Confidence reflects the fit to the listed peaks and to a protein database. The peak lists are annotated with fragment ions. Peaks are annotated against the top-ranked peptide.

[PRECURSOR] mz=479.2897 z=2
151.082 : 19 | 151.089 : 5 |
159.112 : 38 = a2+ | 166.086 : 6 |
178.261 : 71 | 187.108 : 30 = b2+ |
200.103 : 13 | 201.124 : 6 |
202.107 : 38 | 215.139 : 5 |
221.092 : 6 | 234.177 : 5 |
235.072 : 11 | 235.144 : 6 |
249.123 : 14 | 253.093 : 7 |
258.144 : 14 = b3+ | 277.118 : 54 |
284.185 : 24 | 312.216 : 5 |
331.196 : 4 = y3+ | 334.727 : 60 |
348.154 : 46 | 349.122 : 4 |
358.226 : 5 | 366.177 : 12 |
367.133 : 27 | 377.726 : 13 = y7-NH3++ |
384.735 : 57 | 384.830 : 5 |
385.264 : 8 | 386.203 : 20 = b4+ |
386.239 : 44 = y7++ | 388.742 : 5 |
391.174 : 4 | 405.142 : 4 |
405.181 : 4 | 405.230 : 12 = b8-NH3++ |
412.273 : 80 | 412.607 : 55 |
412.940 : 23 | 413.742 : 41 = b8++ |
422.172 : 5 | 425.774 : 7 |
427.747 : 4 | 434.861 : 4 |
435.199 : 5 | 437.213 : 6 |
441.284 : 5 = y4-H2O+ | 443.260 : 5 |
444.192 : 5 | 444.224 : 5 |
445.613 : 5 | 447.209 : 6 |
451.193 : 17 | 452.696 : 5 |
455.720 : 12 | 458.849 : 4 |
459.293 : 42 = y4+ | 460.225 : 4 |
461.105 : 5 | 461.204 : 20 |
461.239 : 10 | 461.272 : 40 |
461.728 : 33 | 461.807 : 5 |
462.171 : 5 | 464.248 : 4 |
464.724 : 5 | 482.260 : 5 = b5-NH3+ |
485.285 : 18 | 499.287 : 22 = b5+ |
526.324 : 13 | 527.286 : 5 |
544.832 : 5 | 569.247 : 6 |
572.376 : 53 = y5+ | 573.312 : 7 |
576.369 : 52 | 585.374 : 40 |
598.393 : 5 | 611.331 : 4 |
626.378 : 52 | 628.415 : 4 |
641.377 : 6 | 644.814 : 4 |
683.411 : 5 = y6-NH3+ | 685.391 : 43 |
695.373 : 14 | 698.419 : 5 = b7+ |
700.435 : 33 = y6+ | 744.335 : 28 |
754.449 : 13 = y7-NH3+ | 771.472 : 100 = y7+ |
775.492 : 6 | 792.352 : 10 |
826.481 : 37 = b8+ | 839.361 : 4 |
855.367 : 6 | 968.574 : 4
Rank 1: SVAQIKAQL
ID confidence: high
Runners-up: nothing close
Molecular formula: C42H76N12O13; Calculated mass: 956.5655 Da; Backbone bonds with an ion: 7 of 8; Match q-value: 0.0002; Source protein: Golgin subfamily B member 1 (GOLGB1, Q14789); Location: 1303-1311; Measured neutral mass: 956.565 Da

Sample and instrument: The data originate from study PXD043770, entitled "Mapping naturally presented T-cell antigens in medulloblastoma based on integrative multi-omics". The sample material stems from Homo sapiens. Conditions of this sample: material: brain tumor tissue; clinical group: medulloblastoma; extract: HLA class I immunoprecipitation (W6/32). No protease was used to prepare these peptides. The instrument in this experiment was Orbitrap Fusion Lumos; ions were fragmented by CID.